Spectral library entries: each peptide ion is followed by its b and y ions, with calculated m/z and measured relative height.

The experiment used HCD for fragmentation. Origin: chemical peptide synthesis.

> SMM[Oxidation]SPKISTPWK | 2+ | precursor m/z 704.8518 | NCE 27
147.113	0.814 y1
219.080	0.288 b2
333.192	0.170 y2
366.115	0.257 b3
430.245	1.000 y3
453.147	0.156 b4
531.293	0.226 y4
595.816	0.750 y10++
618.325	0.455 y5
791.379	0.269 b7
956.556	0.839 y8
979.459	0.586 b9
1043.588	0.595 y9
1190.624	0.160 y10
1262.591	0.331 b11

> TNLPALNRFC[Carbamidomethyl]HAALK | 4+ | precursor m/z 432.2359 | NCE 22
147.113	0.021 y1
216.098	0.224 b2
260.197	0.013 y2
270.169	0.003 y5++
329.182	0.036 b3
331.234	0.006 y3
372.863	0.002 y9+++
402.271	0.013 y4
410.557	0.008 y10+++
426.235	0.007 b4
434.236	0.091 y11+++
442.224	0.003 b11+++
466.587	1.000 y12+++
501.769	0.003 y8++
504.282	0.222 y13+++
514.288	0.002 b9++
539.330	0.006 y5
542.296	0.007 y14+++
558.790	0.034 y9++
615.332	0.082 y10++
650.851	0.156 y11++
699.377	0.222 y12++

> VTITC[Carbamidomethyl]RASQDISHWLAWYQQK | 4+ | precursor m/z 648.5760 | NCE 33
138.089	0.082 y2++
147.113	0.296 y1
201.123	1.000 b2
275.171	0.184 y2
403.230	0.151 y3
566.293	0.296 y4
630.320	0.282 y9++
673.836	0.093 y10++
726.350	0.181 y17+++
730.358	0.109 b18+++
730.378	0.109 y11++
731.387	0.088 b6
735.362	0.226 b13++
752.373	0.339 y5
760.032	0.524 y18+++
797.727	0.801 y19+++
802.424	0.284 b7
823.410	0.482 y6
831.409	0.663 y20+++
851.920	0.167 y13++
936.494	0.511 y7
1122.573	0.298 y8
1132.542	0.115 b10

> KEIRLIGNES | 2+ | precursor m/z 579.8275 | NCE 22
106.050	0.024 y1
235.092	0.061 y2
258.145	0.035 b2
406.157	0.116 y4
462.785	0.085 b8++
527.306	1.000 b9++
640.414	0.042 b5
753.498	0.309 b6
788.426	0.048 y7
810.520	0.027 b7
901.510	0.149 y8
924.562	0.102 b8
1030.553	0.315 y9

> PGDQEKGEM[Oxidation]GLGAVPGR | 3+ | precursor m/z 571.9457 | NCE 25
155.081	0.052 b2
165.100	0.008 y3++
175.119	0.034 y1
214.634	0.008 y4++
270.108	0.077 b3
278.664	0.008 y6++
329.193	0.325 y3
335.206	0.017 y7++
398.167	0.055 b4
421.188	0.034 b8++
428.262	0.140 y4
437.234	0.034 y9++
494.706	0.092 b9++
499.299	0.123 y5
501.755	0.012 y10++
523.216	0.123 b10++
527.210	0.079 b5
556.320	1.000 y6
579.758	0.357 b11++
594.314	0.039 y12++
608.269	0.065 b12++
643.788	0.099 b13++
655.305	0.057 b6
658.835	0.043 y13++
669.404	0.065 y7
693.322	0.091 b14++
712.326	0.013 b7
722.864	0.056 y14++
726.426	0.125 y8
780.378	0.101 y15++
808.888	0.257 y16++
841.369	0.033 b8
873.461	0.014 y9
988.404	0.014 b9
1045.426	0.026 b10
1059.525	0.012 y11

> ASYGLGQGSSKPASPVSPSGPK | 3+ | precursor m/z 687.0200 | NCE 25
147.113	0.007 y1
159.076	0.091 b2
244.166	0.018 y2
301.187	0.006 y3
322.140	0.022 b3
379.161	0.191 b4
384.716	0.170 y8++
428.232	0.060 y9++
485.272	0.035 y5
492.245	0.135 b5
512.277	0.179 y11++
518.757	0.012 b11++
549.267	0.034 b6
567.283	0.023 b12++
572.304	0.060 y6
576.325	0.033 y12++
602.801	0.019 b13++
619.841	0.038 y13++
646.318	0.033 b14++
663.357	0.101 y14++
671.372	0.030 y7
677.325	0.057 b7
691.867	0.403 y15++
734.347	0.019 b8
744.378	0.008 b16++
755.897	0.145 y16++
768.425	0.229 y8
784.407	1.000 y17++
821.379	0.011 b9
840.949	0.204 y18++
855.457	0.076 y9
869.460	0.534 y19++
908.411	0.014 b10
926.494	0.031 y10
950.992	0.162 y20++
994.508	0.021 y21++
1023.547	0.175 y11
1036.506	0.030 b11
1204.596	0.007 b13
1291.628	0.019 b14

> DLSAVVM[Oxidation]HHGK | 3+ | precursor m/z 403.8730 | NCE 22
147.113	0.021 y1
204.134	0.023 y2
229.118	0.135 b2
316.150	0.012 b3
341.193	0.011 y3
362.682	0.037 y6++
412.216	0.111 y7++
447.734	0.122 y8++
478.252	0.021 y4
491.250	1.000 y9++
547.792	0.015 y10++
625.287	0.021 y5
724.356	0.043 y6
823.424	0.013 y7

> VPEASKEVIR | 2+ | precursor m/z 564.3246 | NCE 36
175.119	0.105 y1
197.128	0.075 b2
288.203	0.023 y2
322.708	0.012 y5++
326.171	0.040 b3
366.224	0.031 y6++
371.193	0.005 b7++
387.271	0.061 y3
397.208	0.015 b4
401.743	0.087 y7++
466.264	0.118 y8++
484.240	0.006 b5
514.790	1.000 y9++
516.314	0.129 y4
644.409	0.105 y5
731.441	0.250 y6
741.378	0.018 b7
802.478	0.554 y7
931.521	0.470 y8
1028.573	0.139 y9

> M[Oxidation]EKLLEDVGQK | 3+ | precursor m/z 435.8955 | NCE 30
147.113	0.324 y1
216.134	0.069 y4++
275.171	0.077 y2
277.085	0.083 b2
332.193	1.000 y3
405.180	0.129 b3
431.261	0.608 y4
438.213	0.062 b7++
515.301	0.063 y9++
518.264	0.387 b4
546.288	0.741 y5
631.348	0.144 b5
675.331	0.418 y6
760.391	0.048 b6
788.415	0.119 y7
875.418	0.155 b7
901.499	0.059 y8